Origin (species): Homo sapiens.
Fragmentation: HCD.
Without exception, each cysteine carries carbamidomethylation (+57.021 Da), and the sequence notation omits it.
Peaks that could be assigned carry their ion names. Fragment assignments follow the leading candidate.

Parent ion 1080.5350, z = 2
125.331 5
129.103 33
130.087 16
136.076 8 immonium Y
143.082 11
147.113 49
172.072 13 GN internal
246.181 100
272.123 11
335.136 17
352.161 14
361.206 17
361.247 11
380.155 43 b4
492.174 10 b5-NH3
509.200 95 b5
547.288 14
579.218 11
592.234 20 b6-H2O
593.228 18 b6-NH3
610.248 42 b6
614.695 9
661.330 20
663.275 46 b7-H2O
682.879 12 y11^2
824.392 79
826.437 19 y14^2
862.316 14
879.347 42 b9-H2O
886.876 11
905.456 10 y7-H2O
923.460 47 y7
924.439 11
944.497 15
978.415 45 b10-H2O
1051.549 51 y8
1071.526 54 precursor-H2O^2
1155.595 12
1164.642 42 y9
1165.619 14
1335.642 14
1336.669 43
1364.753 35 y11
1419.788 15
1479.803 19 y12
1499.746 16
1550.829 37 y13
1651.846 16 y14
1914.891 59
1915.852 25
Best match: (-17.03)-QPGNETADTVLKKLDEQYQ
Probability: 0.90
Theoretical neutral mass: 2159.0382 Da; Mass error: +8.0 ppm; Matched intensity: 52%; Protein: Prefoldin subunit 3 (VBP1, P61758); Observed mass: 2159.055 Da